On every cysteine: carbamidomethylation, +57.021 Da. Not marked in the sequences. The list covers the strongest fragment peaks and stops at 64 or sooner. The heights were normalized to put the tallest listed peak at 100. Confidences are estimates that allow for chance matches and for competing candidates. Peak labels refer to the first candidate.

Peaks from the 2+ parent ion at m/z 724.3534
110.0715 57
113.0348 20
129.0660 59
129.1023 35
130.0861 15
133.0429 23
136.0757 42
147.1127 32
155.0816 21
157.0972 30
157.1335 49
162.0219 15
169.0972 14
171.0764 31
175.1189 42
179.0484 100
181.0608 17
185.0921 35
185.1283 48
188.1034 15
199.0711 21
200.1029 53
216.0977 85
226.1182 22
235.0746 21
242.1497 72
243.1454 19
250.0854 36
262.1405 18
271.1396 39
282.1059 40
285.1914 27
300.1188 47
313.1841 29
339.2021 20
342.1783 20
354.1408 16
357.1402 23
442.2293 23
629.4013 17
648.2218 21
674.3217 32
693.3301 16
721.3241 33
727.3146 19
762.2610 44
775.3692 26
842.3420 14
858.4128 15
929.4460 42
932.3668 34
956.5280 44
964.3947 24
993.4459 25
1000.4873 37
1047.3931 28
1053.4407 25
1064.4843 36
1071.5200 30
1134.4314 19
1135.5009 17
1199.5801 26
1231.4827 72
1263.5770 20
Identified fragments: y1 +K at 147.11, y2 +D at 262.14, y5 +HFQ at 674.32, y6 +T at 775.37, y8 +AM[+15.9949] at 993.45, y9 +A at 1064.48, y12 +GAA at 1263.58, b2 +LA at 185.13, b3 +G at 242.15, b4 +A at 313.18, y1-H2O at 129.10, y1-NH3 at 130.09, y7-CH4SO at 858.41, y8-CH4SO at 929.45, y9-CH4SO at 1000.49, y10-CH4SO at 1071.52, y12-CH4SO at 1199.58, a2 at 157.13, a4 at 285.19, int(AGA) at 200.10, int(AGAA) at 271.14, imm H at 110.07
Candidate peptides:
  LAGAAAAM[+15.9949]THFQDK (firm, 99%)
Modifications: oxidation on M8 | Precursor mass error: -0.2 ppm | Share of listed intensity explained: 37% | Backbone bonds with an ion: 9 of 13 | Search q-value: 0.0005

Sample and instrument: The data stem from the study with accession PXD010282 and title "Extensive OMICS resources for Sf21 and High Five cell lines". The study covers Spodoptera frugiperda and Trichoplusia ni. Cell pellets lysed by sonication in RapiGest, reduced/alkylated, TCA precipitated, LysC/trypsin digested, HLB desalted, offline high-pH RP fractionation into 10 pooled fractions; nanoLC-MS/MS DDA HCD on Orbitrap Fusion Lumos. Recorded for this sample: strain: Sf21; material: cells; extract: tryptic peptides, high pH reversed-phase prefractionated; method: MaxQuant Andromeda peak list, HCD FTMS. The protease here was trypsin. Peaks come from MaxQuant's processed lists, in which most multiply charged fragments are given as 1+.